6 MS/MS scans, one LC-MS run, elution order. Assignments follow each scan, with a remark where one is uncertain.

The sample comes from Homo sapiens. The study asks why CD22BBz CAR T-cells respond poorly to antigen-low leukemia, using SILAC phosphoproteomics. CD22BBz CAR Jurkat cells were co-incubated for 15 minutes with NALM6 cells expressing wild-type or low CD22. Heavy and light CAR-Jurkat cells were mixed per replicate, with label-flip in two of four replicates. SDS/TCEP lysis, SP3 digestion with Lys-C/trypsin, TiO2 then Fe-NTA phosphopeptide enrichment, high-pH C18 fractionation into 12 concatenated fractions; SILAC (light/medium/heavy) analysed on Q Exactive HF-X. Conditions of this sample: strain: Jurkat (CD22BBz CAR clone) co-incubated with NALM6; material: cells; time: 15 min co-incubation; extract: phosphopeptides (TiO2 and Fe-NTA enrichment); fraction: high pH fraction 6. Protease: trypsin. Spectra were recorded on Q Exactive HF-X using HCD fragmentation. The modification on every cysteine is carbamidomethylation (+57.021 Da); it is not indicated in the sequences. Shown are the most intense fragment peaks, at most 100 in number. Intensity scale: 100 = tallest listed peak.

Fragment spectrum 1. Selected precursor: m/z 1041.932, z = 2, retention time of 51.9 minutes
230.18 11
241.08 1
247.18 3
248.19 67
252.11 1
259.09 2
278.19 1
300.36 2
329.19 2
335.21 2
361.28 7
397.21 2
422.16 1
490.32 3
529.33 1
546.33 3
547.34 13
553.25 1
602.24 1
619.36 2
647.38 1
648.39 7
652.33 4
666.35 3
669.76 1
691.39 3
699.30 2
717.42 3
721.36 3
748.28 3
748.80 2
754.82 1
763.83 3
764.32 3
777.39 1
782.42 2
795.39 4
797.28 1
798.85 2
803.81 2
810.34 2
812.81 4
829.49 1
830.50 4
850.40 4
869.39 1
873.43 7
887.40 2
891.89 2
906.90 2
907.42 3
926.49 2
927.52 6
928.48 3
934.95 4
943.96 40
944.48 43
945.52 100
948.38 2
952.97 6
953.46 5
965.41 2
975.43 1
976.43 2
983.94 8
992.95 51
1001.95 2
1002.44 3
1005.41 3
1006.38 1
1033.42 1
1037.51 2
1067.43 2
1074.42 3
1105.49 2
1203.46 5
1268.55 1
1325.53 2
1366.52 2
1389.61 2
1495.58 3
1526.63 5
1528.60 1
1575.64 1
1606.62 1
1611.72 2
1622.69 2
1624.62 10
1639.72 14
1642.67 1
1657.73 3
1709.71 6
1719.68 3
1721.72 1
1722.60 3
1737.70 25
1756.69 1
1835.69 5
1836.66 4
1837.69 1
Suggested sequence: TASETR[Label:13C(6)]S[Phospho]EGS[Phospho]EYEEIPK[Label:2H(4)]
Conf.: 80%
Competing matches: T[Phospho]ASETR[Label:13C(6)]SEGS[Phospho]EYEEIPK[Label:2H(4)] - 10%
The fragments leave the site open.
Source protein: Protein PRRC2A (PRRC2A, P48634); Protein positions: 1083-1099; Neutral mass: 2081.849 Da
Peak labels for the leading candidate: 248.19 y2 | 992.95 parent-H3PO4²⁺ | 1737.70 b15-H3PO4 | 230.18 y2-H2O | 1624.62 b14-H3PO4 | 361.28 y3 | 1835.69 b15 | 1203.46 b11-H3PO4 | 850.40 b8-H3PO4 | 812.81 b14-H3PO4²⁺ | 652.33 b6 | 1495.58 b13-H3PO4 | 490.32 y4 | 1074.42 b10-H3PO4 | 907.42 b9-H3PO4 | 721.36 b7-H3PO4 | 1722.60 b14 | 748.28 b13-H3PO4²⁺ | 1005.41 b9 | 1366.52 b12-H3PO4 | 906.90 y15-H3PO4²⁺ | 798.85 y13-H3PO4²⁺ | 619.36 y5 | 782.42 y6 | 1037.51 y9-H3PO4 | 948.38 b8 | 602.24 b11-H3PO4²⁺ | 422.16 internal EYE | 1033.42 parent-NH3²⁺ | 797.28 b13²⁺ | 1575.64 y12-H2O

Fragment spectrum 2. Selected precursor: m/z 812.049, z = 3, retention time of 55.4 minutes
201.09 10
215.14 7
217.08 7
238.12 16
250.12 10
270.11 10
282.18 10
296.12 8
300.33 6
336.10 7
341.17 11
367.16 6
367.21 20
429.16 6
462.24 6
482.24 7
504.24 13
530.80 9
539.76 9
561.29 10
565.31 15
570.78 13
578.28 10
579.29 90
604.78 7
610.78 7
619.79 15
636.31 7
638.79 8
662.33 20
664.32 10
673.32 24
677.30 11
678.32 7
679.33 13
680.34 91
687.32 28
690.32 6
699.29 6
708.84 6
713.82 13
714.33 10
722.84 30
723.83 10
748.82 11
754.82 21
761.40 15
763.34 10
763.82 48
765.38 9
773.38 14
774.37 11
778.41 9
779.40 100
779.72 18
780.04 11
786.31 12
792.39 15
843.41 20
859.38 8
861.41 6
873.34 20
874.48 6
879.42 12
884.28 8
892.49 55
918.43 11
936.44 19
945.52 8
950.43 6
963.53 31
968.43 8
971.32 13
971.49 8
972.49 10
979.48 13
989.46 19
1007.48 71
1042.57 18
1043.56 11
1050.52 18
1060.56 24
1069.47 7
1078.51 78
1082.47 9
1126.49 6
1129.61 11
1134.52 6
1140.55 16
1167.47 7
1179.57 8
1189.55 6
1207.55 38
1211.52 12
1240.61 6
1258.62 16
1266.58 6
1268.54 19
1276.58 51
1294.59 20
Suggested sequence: ELER[Label:13C(6)]EESGAAES[Phospho]PALVTPDSEK[Label:2H(4)]
Conf.: 98%
Competing matches: -
Chemical formula: C91[13C]6H155[2H]4N26O44P; Source protein: Protein KTI12 homolog (KTI12, Q96EK9); Protein positions: 173-194; Neutral mass: 2433.125 Da; Stretches of unproven order: E1-E6, S20-K22
Peak labels: 779.40 y7 | 680.34 y6 | 579.29 y5 | 1078.51 b10 | 1007.48 b9 | 892.49 y8 | 1276.58 b12-H3PO4 | 1207.55 b11 | 963.53 y9 | 722.84 b14-H3PO4²⁺ | 687.32 b13-H3PO4²⁺ | 662.33 y6-H2O | 367.21 y3 | 936.44 b8 | 989.46 b9-H2O | 1050.52 a10 | 1042.57 y10-H2O | 761.40 y7-H2O | 565.31 y11-H3PO4²⁺ | 792.39 b6 | 979.48 a9 | 504.24 b9²⁺ | 879.42 b7 | 1129.61 y11-H3PO4 | 1043.56 y10-NH3 | 774.37 b6-H2O | 918.43 b8-H2O | 282.18 internal PAL | 714.33 y13²⁺ | 561.29 y5-H2O | 201.09 internal AE | 530.80 y10²⁺ | 539.76 b10²⁺ | 638.79 b12-H3PO4²⁺ | 945.52 y9-H2O | 968.43 b18-NH3²⁺ | 482.24 y4 | 1069.47 b20-NH3²⁺ | 215.14 a2 | 217.08 internal ES | 336.10 internal S[Phospho]PA | 1189.55 b11-H2O | 861.41 b7-H2O | 874.48 y8-H2O | 429.16 internal PDSE

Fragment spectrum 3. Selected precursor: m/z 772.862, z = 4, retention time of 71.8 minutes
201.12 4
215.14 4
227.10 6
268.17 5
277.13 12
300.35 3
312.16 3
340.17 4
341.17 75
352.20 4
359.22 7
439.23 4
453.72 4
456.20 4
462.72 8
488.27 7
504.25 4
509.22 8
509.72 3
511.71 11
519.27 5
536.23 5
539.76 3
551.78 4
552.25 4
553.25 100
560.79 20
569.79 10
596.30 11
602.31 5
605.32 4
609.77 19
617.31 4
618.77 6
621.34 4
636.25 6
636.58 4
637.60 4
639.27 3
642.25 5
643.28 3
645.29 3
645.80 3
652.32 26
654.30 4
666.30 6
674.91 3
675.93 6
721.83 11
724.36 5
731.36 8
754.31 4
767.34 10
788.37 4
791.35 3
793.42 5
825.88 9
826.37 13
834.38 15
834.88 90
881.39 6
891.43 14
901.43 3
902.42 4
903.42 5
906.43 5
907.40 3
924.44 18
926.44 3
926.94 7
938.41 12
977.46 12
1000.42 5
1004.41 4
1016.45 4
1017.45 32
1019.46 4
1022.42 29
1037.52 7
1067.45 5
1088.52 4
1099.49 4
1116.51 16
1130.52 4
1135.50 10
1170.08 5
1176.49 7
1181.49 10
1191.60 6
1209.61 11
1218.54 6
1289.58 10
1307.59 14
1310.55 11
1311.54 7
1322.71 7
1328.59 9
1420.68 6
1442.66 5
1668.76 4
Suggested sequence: LTHSLS[Phospho]TSDITAIPEK[Label:2H(4)]ENEGNDVPDCR[Label:13C(6)]
Conf.: 70%
Competing matches: LTHSLST[Phospho]SDITAIPEK[Label:2H(4)]ENEGNDVPDCR[Label:13C(6)] - 15%; LTHS[Phospho]LSTSDITAIPEK[Label:2H(4)]ENEGNDVPDCR[Label:13C(6)] - 10%; LTHSLSTS[Phospho]DITAIPEK[Label:2H(4)]ENEGNDVPDCR[Label:13C(6)] - 5%
The fragments leave the site open.
Source protein: Protein Mdm4 (MDM4, O15151); Protein positions: 337-363; Neutral mass: 3087.419 Da
Peak labels for the leading candidate: 553.25 y4 | 834.88 y14²⁺ | 341.17 y2 | 1022.42 b9 | 652.32 y5 | 609.77 b11-H2O²⁺ | 924.44 b9-H3PO4 | 891.43 y15²⁺ | 1307.59 b12 | 826.37 y14-NH3²⁺ | 938.41 y8 | 277.13 y4²⁺ | 977.46 y17²⁺ | 511.71 b9²⁺ | 1209.61 b12-H3PO4 | 721.83 y12²⁺ | 1310.55 y11 | 767.34 y6 | 1289.58 b12-H2O | 1181.49 y10 | 1135.50 b10 | 569.79 b11-H3PO4²⁺ | 825.88 y14-H2O²⁺ | 731.36 internal PEK[Label:2H(4)]ENE | 462.72 b9-H3PO4²⁺ | 488.27 internal PEK[Label:2H(4)]E | 359.22 internal PEK[Label:2H(4)] | 1322.71 b13-H3PO4 | 926.94 y16²⁺ | 1037.52 b10-H3PO4 | 618.77 b11²⁺ | 227.10 internal PE | 1420.68 b13 | 881.39 y7 | 1218.54 b11-H2O | 1170.08 b22-H3PO4²⁺ | 1067.45 y9 | 1442.66 y12 | 602.31 internal PEK[Label:2H(4)]EN | 519.27 b10-H3PO4²⁺ | 536.23 y4-NH3 | 456.20 y3 | 439.23 b4 | 654.30 b12²⁺ | 621.34 b6-H3PO4 | 605.32 b12-H3PO4²⁺ | 1004.41 b9-H2O | 352.20 b3 | 1668.76 y14 | 201.12 internal SL | 215.14 b2 | 907.40 b8 | 312.16 internal DVP | 645.29 b12-H2O²⁺

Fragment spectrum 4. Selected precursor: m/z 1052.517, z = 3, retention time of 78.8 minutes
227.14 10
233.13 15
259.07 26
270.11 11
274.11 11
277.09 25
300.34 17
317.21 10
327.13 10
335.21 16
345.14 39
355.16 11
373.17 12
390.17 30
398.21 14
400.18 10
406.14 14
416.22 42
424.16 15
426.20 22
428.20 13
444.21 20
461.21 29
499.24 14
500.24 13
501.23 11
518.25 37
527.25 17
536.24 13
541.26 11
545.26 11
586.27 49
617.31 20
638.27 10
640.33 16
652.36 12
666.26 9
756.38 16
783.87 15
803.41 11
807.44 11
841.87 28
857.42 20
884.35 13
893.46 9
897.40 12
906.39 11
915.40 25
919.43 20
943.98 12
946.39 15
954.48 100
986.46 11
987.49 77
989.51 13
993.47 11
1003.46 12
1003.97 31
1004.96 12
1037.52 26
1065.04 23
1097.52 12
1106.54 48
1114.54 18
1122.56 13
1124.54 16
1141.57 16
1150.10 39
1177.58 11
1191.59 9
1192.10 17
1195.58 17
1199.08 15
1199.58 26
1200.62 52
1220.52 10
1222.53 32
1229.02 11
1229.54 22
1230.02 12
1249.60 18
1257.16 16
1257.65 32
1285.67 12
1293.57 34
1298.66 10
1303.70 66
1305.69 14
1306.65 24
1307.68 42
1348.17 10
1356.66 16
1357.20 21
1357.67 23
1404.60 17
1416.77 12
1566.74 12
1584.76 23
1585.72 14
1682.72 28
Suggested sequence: ATDGVTLTGINQTGDQS[Phospho]LPSK[Label:2H(4)]PSSVSSYEK[Label:2H(4)]
Conf.: 90%
Competing matches: -
Chemical formula: C129H204[2H]8N35O54P; Source protein: Isoform 2 of Protein kinase C and casein kinase substrate in neurons protein 2 (PACSIN2, Q9UNF0-2); Protein positions: 320-349; Neutral mass: 3154.529 Da; Stretches of unproven order: A1-G4, G9-S17, P19-K21, P22-S23, S24-V25, S26-K30
Peak labels: 987.49 y9 | 1303.70 y12 | 1200.62 y23-H3PO4²⁺ | 1307.68 y25-H3PO4²⁺ | 416.22 a5 | 1150.10 y22-H3PO4²⁺ | 345.14 b4 | 1257.65 y24-H3PO4²⁺+i | 1199.58 y22²⁺+i | 1065.04 y20-H3PO4²⁺ | 426.20 b5-H2O | 1357.20 y26-H3PO4²⁺ | 617.31 y5 | 444.21 b5 | 1249.60 y23²⁺ | 527.25 b6-H2O | 1257.16 y24-H3PO4²⁺ | 1124.54 b22-H2O²⁺ | 1356.66 y25²⁺ | 640.33 b7-H2O | 1199.08 y22²⁺ | 783.87 y14-NH3²⁺ | 1416.77 y13 | 1566.74 y14-NH3 | 1285.67 y12-H2O | 373.17 internal TDGV | 652.36 y12²⁺ | 943.98 y18-H3PO4²⁺ | 270.11 b3-H2O | 545.26 b6 | 803.41 y7 | 807.44 y15-H3PO4²⁺ | 327.13 b4-H2O | 1348.17 y25-NH3²⁺ | 317.21 internal PSK[Label:2H(4)] | 893.46 y17-H3PO4²⁺

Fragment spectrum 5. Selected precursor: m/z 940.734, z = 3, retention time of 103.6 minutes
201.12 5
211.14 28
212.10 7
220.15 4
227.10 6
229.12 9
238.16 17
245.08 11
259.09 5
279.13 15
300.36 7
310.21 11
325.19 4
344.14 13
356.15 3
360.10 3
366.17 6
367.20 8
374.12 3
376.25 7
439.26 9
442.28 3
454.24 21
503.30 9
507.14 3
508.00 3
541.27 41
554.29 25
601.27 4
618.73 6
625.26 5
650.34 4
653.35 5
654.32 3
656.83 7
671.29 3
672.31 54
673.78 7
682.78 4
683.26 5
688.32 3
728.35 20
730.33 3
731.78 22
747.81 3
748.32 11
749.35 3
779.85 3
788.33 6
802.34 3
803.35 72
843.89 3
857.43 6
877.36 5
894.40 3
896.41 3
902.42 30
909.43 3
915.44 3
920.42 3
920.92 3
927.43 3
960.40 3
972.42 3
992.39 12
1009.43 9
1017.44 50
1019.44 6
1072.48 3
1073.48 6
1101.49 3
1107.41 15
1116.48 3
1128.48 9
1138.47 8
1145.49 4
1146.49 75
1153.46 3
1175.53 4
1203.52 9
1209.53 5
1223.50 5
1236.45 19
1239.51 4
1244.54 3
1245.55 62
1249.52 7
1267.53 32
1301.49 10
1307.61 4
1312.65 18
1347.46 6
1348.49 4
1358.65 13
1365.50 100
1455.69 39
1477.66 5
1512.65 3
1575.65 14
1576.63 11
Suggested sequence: R[Label:13C(6)]GTS[Phospho]LM[Oxidation]EDDEEPIVEDVMMSSEGR[Label:13C(6)]
Conf.: 55%
Competing matches: R[Label:13C(6)]GT[Phospho]SLM[Oxidation]EDDEEPIVEDVMMSSEGR[Label:13C(6)] - 40%
The fragments leave the site open.
Source protein: Cohesin subunit SA-2 (STAG2, Q8N3U4); Protein positions: 1158-1181; Neutral mass: 2819.180 Da
Peak labels for the leading candidate: 1365.50 b11 | 1146.49 y10 | 803.35 y7 | 1245.55 y11 | 672.31 y6 | 1017.44 y9 | 541.27 y5 | 1455.69 y13 | 1267.53 b11-H3PO4 | 902.42 y8 | 211.14 internal PI | 554.29 internal PIVED | 731.78 b12²⁺ | 454.24 y4 | 728.35 y13²⁺ | 1236.45 b10 | 238.16 y2 | 1107.41 b9 | 1575.65 b13 | 344.14 internal VED | 1358.65 y12 | 992.39 b8 | 245.08 internal ED | 748.32 b6 | 310.21 internal PIV | 503.30 b5-H3PO4 | 229.12 internal VE | 1009.43 b17²⁺ | 439.26 internal EPIV | 1128.48 y10-H2O | 1138.47 b10-H3PO4 | 367.20 y3 | 788.33 b13²⁺ | 618.73 b10²⁺ | 227.10 internal EP | 683.26 b11²⁺ | 653.35 internal PIVEDV | 877.36 b7 | 201.12 internal VE-CO | 1477.66 b13-H3PO4 | 259.09 internal EE | 650.34 b6-H3PO4 | 220.15 b2 | 682.78 b12-H3PO4²⁺ | 601.27 b5 | 507.14 internal M[Oxidation]EDD | 360.10 internal EDD | 374.12 internal DEE | 972.42 y17²⁺ | 894.40 b8-H3PO4

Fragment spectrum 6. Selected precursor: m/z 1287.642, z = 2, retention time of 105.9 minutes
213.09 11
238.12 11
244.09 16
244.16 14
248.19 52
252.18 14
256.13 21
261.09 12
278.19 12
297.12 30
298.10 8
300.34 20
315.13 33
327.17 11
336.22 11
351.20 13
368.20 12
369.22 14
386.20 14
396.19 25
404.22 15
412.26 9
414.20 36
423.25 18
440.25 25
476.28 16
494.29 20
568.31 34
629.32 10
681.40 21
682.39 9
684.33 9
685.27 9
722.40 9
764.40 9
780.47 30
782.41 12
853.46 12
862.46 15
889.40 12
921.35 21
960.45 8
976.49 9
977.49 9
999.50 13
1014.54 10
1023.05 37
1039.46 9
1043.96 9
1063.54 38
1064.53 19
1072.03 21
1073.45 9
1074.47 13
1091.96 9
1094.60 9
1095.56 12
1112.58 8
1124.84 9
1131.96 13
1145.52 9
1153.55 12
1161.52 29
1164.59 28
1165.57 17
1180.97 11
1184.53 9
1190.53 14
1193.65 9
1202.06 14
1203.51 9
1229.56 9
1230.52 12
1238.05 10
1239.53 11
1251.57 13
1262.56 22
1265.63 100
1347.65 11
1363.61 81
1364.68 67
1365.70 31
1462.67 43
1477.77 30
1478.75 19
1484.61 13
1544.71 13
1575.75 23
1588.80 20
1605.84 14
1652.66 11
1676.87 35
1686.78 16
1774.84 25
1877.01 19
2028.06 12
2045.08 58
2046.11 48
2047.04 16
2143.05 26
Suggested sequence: ASSSVPASLAQLVTTSNAS[Phospho]EVASGQK[Label:2H(4)]
Conf.: 99%
Competing matches: -
Chemical formula: C103H173[2H]4N30O44P; Source protein: Centrosomal protein of 120 kDa (CEP120, Q8N960); Protein positions: 419-444; Neutral mass: 2573.269 Da; Stretches of unproven order: A1-V5, P6-L9, A10-Q11, E20-V21, G24-K26
Peak labels: 1265.63 y13-H3PO4 | 1363.61 y13 | 1364.68 y14-H3PO4 | 2045.08 y21-H3PO4 | 1462.67 y14 | 1063.54 y11-H3PO4 | 1023.05 y21-H3PO4²⁺ | 414.20 b5-H2O | 1676.87 y17-H3PO4 | 568.31 internal PASLAQ | 315.13 b4-H2O | 1477.77 y15-H3PO4 | 1161.52 y11 | 1164.59 y12-H3PO4 | 2143.05 y21 | 440.25 internal PASLA | 1774.84 y17 | 1575.75 y15 | 1262.56 y12 | 1072.03 y21²⁺ | 256.13 internal PAS | 494.29 y5 | 1877.01 y19-H3PO4 | 423.25 y4 | 476.28 y5-H2O | 1686.78 y16-NH3 | 862.46 y9-H3PO4 | 1605.84 y16-H3PO4 | 369.22 internal PASL | 1074.47 y10 | 999.50 b11 | 1095.56 b12-NH3 | 889.40 y8 | 853.46 b10-H2O | 782.41 b9-H2O | 336.22 y3 | 238.12 internal PAS-H2O | 1094.60 b12-H2O | 977.49 y10-H3PO4+i | 976.49 y10-H3PO4 | 722.40 y7 | 1193.65 b13-H2O | 1112.58 b12 | 960.45 y9